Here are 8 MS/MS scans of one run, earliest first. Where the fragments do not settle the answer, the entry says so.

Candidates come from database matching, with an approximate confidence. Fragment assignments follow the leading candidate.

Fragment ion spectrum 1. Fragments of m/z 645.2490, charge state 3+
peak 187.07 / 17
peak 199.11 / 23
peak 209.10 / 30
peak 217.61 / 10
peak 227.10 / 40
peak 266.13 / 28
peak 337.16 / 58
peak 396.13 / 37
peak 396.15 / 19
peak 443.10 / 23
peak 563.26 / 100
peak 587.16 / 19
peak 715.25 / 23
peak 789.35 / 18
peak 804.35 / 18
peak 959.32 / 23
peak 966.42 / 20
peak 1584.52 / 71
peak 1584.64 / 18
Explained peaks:
internal-EG	187.07
internal-PE-CO	199.11
b2	209.10
b5++	217.61
internal-PE	227.10
b3	266.13
b4	337.16
y3	443.10
b6	563.26
y5	587.16
y6	715.25
b8	789.35
y8	959.32
Proposed peptide: AHGAPEPEGEDEKSGPC(cam)S(ph) [secure, 98%]
PTMs: carbamidomethylation on C17 and phosphorylation on S18
Calculated monoisotopic mass: 1932.7197 Da
Error: +2.8 ppm
Species: Homo sapiens
Observed mass: 1932.725 Da

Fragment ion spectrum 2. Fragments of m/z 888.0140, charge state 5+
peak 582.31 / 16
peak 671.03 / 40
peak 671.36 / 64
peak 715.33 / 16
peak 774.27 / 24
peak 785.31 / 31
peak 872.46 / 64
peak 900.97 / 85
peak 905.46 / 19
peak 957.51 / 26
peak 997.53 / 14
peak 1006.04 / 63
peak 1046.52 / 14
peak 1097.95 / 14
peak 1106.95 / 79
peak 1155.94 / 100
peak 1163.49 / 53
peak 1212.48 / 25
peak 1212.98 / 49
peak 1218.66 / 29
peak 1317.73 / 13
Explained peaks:
y18+++	671.03
y18+++ isotope	671.36
b7	715.33
y15++	872.46
y16++	900.97
y7	905.46
y17++	957.51
y18-NH3++	997.53
y18++	1006.04
b21-H3PO4++	1106.95
b21++	1155.94
b22-H3PO4++	1163.49
b22++	1212.48
b22++ isotope	1212.98
y10	1218.66
y11	1317.73
Proposed peptide: KGAAEEEQQDS(ph)GSEPRGDEDDIPLGPQSNVSLLDQHQHLK as its M+2 isotope [outside chance, 30%] or KGAAEEEQQDSGS(ph)EPRGDEDDIPLGPQSNVSLLDQHQHLK as its M+2 isotope [outside chance, 30%]
Observed mass: 4435.034 Da (M+2 peak)

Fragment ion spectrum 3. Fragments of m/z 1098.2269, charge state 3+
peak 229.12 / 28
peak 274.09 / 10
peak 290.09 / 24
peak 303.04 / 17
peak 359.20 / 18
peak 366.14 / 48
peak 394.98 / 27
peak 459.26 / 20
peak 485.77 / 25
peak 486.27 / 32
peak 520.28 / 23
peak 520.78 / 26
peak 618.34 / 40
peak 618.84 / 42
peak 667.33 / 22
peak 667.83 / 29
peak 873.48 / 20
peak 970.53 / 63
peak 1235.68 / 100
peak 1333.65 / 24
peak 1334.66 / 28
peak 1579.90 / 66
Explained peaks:
b2	229.12
y3	359.20
y9++	485.77
y9++ isotope	486.27
y10-H3PO4++	520.28
y10-H3PO4++ isotope	520.78
y12-H3PO4++	618.34
y12-H3PO4++ isotope	618.84
y12++	667.33
y12++ isotope	667.83
y8	873.48
y9	970.53
y12-H3PO4	1235.68
y12	1333.65
y12 isotope	1334.66
Proposed peptide: DLIEDSSVQKDGLNQTTIPVS(ph)PPSTTKPSR as its M+2 isotope [uncertain, 55%]
Observed mass: 3291.659 Da (M+2 peak)

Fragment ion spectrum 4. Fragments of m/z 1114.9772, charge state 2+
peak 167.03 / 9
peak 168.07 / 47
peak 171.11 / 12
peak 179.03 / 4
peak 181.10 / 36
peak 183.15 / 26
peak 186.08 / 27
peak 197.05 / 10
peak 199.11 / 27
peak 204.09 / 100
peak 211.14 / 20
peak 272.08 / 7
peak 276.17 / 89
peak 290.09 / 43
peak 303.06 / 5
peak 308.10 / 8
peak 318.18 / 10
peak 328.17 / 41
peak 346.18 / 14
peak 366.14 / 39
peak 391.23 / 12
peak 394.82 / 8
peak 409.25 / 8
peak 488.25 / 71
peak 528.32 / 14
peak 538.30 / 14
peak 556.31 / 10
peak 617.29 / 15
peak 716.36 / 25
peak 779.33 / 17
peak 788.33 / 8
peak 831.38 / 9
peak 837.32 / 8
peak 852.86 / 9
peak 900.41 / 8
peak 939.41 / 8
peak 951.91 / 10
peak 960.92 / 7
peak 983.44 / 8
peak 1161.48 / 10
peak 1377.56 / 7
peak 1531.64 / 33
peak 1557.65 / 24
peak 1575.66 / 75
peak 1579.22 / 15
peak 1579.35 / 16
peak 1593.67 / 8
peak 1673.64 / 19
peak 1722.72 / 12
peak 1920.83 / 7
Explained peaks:
internal-PT-CO	171.11
internal-PT-H2O	181.10
a2	183.15
internal-PT	199.11
b2	211.14
y2	276.17
internal-PTF-H2O	328.17
internal-PTF	346.18
b4-H2O	391.23
b4	409.25
y4	488.25
a5	528.32
b5-H2O	538.30
b5	556.31
y5	617.29
y6	716.36
y14-H3PO4++	788.33
y7	831.38
y14++	837.32
y8-H3PO4	900.41
y17-H3PO4++	960.92
y10-H3PO4	1161.48
y12-H3PO4	1377.56
y14-H3PO4	1575.66
y14	1673.64
y15-H3PO4	1722.72
y17-H3PO4	1920.83
Proposed peptide: PLPTFPTSEC(cam)TS(ph)DVEPDTR [probable, 85%] or PLPTFPTSEC(cam)T(ph)SDVEPDTR [outside chance, 10%]
PTMs: carbamidomethylation on C10 and phosphorylation on S12
Calculated monoisotopic mass: 2227.9344 Da
Error: +2.4 ppm
Species: Homo sapiens
Observed mass: 2227.940 Da

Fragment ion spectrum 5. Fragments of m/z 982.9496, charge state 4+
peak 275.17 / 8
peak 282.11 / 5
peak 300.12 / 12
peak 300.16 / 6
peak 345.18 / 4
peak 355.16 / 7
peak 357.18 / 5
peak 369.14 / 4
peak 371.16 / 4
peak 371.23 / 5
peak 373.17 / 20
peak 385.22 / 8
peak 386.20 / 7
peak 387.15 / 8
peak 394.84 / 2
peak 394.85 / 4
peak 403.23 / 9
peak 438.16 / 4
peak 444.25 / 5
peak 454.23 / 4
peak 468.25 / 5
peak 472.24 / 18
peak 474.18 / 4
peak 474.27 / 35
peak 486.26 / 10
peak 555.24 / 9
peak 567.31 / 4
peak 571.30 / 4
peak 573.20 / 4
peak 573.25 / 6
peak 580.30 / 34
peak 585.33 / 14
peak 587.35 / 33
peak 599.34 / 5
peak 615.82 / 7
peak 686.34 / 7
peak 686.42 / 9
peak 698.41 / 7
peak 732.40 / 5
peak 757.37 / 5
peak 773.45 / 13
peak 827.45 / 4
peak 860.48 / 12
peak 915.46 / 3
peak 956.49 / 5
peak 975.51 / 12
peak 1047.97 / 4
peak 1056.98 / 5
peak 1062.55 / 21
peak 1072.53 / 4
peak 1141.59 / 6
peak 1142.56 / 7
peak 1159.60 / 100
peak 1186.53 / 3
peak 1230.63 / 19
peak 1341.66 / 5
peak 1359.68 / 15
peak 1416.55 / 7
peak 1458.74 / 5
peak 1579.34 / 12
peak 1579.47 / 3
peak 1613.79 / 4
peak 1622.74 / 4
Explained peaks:
y2	275.17
internal-PSD-H2O	282.11
internal-PSD	300.12
internal-GEL	300.16
a4	345.18
b4-H2O	355.16
internal-QVE	357.18
internal-APSD	371.16
internal-ELK	371.23
b4	373.17
y3-H2O	385.22
y3-NH3	386.20
internal-PSDS	387.15
y3	403.23
a5	444.25
b5-H2O	454.23
b5	472.24
internal-PSDSS	474.18
y4	474.27
internal-ELKD	486.26
b6-H2O	567.31
y11-H2O++	571.30
internal-PSDSSV	573.25
y11++	580.30
b6	585.33
y5	587.35
y12++	615.82
y6	686.42
b7	698.41
y7	773.45
b8	827.45
y8	860.48
b9	956.49
y9	975.51
b20-H3PO4++	1056.98
y10	1062.55
y11-H2O	1141.59
b11	1142.56
y11	1159.60
b22-H3PO4++	1186.53
y12	1230.63
y13-H2O	1341.66
y13	1359.68
y14	1458.74
b15	1613.79
Proposed peptide: VDTGVILEEGELKDDGEDS(ph)EMQVEAPSDSSVIAQQK as its M+1 isotope [secure, 98%]
PTMs: phosphorylation on S19
Calculated monoisotopic mass: 3926.7504 Da
Species: Homo sapiens
Observed mass: 3927.769 Da (M+1 peak)

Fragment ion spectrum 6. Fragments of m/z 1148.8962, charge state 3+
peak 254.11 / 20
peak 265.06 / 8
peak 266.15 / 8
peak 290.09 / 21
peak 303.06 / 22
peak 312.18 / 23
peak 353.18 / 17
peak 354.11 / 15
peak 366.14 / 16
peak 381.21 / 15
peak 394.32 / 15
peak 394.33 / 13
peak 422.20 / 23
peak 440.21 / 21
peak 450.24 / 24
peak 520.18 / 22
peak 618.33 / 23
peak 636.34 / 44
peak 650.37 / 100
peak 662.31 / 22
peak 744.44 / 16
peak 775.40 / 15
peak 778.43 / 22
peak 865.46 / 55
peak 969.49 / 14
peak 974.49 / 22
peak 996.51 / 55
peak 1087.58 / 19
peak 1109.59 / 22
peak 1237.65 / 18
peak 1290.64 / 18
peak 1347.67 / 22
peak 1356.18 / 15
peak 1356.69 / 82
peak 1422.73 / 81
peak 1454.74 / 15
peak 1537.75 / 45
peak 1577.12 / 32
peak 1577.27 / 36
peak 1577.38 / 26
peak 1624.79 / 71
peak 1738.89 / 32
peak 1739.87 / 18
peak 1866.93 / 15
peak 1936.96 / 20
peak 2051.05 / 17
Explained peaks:
y2	312.18
b4-H3PO4	353.18
b3	354.11
internal-PSPV	381.21
b5-H3PO4	440.21
b5-H2O	520.18
b7-H3PO4	636.34
y5	650.37
internal-PLSSNY	662.31
y6	778.43
y7	865.46
y8	996.51
y9	1109.59
y10	1237.65
y24++	1356.18
y12	1422.73
y13	1537.75
y14	1624.79
y17	1936.96
Proposed peptide: S(ph)VSPSPVPLSSNYIAQISN(deam)GQQLMSQPQLHR [probable, 90%]
PTMs: phosphorylation on S1 and deamidation on N19
Calculated monoisotopic mass: 3443.6545 Da
Error: +3.6 ppm
Species: Homo sapiens
Observed mass: 3443.667 Da

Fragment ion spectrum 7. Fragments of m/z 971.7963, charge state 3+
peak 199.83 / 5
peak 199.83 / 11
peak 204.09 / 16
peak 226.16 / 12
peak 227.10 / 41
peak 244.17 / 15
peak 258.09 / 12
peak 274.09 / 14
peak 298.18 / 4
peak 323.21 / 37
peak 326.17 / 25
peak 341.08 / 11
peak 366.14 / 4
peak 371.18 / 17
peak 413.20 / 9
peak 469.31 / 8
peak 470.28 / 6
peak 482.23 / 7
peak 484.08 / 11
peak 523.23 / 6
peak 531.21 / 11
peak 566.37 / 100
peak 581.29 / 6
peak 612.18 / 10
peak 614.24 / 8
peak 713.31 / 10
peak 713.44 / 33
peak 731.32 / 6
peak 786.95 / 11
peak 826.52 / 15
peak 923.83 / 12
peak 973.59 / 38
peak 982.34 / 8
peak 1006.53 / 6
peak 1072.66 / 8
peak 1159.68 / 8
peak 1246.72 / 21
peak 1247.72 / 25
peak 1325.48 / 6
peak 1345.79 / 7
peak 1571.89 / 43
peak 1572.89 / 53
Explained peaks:
y2-H2O	226.16
internal-PE	227.10
y2	244.17
internal-PC(cam)	258.09
internal-TVP	298.18
internal-PPK	323.21
internal-VPE	326.17
internal-PC(cam)I	371.18
internal-PEVS	413.20
y4	469.31
internal-FPPK	470.28
b4	484.08
internal-PC(cam)IC(cam)	531.21
y5	566.37
b5	612.18
y6	713.44
internal-PC(cam)IC(cam)TV	731.32
y7	826.52
y8	973.59
b8	982.34
y9	1072.66
y10	1159.68
y11	1246.72
y11 isotope	1247.72
y12	1345.79
y14	1571.89
y14 isotope	1572.89
Proposed peptide: DC(triox)GC(cam)KPC(cam)IC(cam)TVPEVSSVFIFPPKPK [probable, 85%]
PTMs: trioxidation on C2, carbamidomethylation on C4, carbamidomethylation on C7 and carbamidomethylation on C9
Calculated monoisotopic mass: 2912.3581 Da
Error: +3.1 ppm
Observed mass: 2912.367 Da

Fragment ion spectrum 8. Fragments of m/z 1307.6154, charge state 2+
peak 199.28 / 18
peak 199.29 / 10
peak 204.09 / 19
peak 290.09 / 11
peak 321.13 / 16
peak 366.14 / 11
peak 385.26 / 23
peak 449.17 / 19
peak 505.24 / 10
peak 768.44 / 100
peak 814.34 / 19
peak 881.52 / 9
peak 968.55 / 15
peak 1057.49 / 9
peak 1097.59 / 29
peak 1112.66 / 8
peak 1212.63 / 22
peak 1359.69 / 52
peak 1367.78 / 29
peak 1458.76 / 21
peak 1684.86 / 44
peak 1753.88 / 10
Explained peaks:
y3	385.26
internal-FGED	449.17
y7	768.44
y8	881.52
y9	968.55
b10-H3PO4	1057.49
y10	1097.59
y11	1212.63
y12	1359.69
y13	1458.76
y15	1684.86
y16-H3PO4	1753.88
Proposed peptide: VTFGEDLS(ph)PEVFDESLPANTPLR as its M+1 isotope [probable, 85%]
PTMs: phosphorylation on S8
Calculated monoisotopic mass: 2612.2047 Da
Species: Homo sapiens
Observed mass: 2613.216 Da (M+1 peak)

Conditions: The sample originates from Homo sapiens. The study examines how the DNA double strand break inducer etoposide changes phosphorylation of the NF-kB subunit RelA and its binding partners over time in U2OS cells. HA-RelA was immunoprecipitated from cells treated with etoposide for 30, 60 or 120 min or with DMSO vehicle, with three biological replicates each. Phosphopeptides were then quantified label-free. Recorded for this sample: strain: U2OS; material: cells; genotype: stable HA-RelA expression; treatment: etoposide; dose: 50 µM; time: 120 min; medium: DMEM with 10% FBS; extract: anti-HA RelA immunoprecipitation, TiO2 phosphopeptide enrichment. Digestion protease: trypsin. The peptide ions were fragmented by HCD; the mass spectrometer was Q Exactive HF.